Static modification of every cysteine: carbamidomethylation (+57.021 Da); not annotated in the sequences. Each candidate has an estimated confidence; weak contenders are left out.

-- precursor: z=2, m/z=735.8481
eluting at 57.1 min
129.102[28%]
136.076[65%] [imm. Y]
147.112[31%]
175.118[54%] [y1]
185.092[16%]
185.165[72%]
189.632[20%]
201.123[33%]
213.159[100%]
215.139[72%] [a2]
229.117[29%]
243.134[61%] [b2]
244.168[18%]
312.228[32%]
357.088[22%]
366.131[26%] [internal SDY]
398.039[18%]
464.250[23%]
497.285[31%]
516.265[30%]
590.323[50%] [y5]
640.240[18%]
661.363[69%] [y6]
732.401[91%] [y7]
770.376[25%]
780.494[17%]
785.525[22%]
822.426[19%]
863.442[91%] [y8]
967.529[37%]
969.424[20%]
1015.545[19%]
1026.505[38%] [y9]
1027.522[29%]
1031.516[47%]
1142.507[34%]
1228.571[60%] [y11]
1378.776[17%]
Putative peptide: LESDYMAASSQLR
Estimated probability: 99%
Molecular formula: C61H99N17O23S | Theoretical neutral mass: 1469.6820 Da | Precursor error: -0.3 ppm | Explained intensity: 46% | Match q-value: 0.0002 | Protein match: Structural maintenance of chromosomes protein 5 (SMC5, Q8IY18) | Protein positions: 784-796 | Measured neutral mass: 1469.682 Da

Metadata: The sample is from Homo sapiens. Conditions of this sample: strain: OSU-CLL; material: cells; treatment: alkyne-tagged analog 19; time: 2 h; extract: click-chemistry biotin azide streptavidin pull-down, tryptic digest. Protein digestion was performed with trypsin. These are HCD spectra acquired on Orbitrap Fusion Lumos.